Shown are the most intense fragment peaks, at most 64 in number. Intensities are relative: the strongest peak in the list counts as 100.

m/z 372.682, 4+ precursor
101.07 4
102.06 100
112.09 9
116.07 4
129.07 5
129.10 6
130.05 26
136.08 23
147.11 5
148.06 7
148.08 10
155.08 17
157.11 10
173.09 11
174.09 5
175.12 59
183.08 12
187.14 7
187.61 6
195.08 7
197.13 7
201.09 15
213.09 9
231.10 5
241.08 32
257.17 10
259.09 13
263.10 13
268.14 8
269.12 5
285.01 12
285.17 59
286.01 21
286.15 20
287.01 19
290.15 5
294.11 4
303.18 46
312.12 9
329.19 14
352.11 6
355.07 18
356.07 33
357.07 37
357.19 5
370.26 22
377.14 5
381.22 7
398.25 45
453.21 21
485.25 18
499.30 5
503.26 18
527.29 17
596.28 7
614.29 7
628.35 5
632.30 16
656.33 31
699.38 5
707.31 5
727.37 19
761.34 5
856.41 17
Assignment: RQLEEAEEEAQR
Certainty: high, 99%
Competing matches: none found
PTMs: none
Chemical formula: C59H98N20O25
Monoisotopic mass: 1486.7012 Da
Matched intensity: 64%
Bonds covered: 10 of 11
Protein match: Myosin-9 (MYH9, P35579)
Position in protein: 1877-1888
Order taken from the database: R1-Q2
Ion assignments: 101.07 -> Imm-Q, 102.06 -> Imm-E, 112.09 -> Imm-R-NH3, 157.11 -> y1-H2O, 173.09 -> internal-EA-CO, 175.12 -> y1, 183.08 -> internal-EA-H2O, 187.61 -> y3²⁺, 201.09 -> internal-EA, 231.10 -> internal-EE-CO, 241.08 -> internal-EE-H2O, 257.17 -> a2, 259.09 -> internal-EE, 268.14 -> b2-NH3, 285.17 -> b2, 286.15 -> y2-NH3, 303.18 -> y2, 357.19 -> y3-NH3, 370.26 -> a3, 381.22 -> b3-NH3, 398.25 -> b3, 485.25 -> y4-H2O, 499.30 -> a4, 503.26 -> y4, 527.29 -> b4, 614.29 -> y5-H2O, 632.30 -> y5, 656.33 -> b5, 699.38 -> a6, 727.37 -> b6, 761.34 -> y6, 856.41 -> b7

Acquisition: Source species: Homo sapiens. Recorded for this sample: material: colorectal tissue, microdissected cells (FFPE); clinical group: adenoma. Digestion protease: trypsin. Fragment ions were generated by HCD.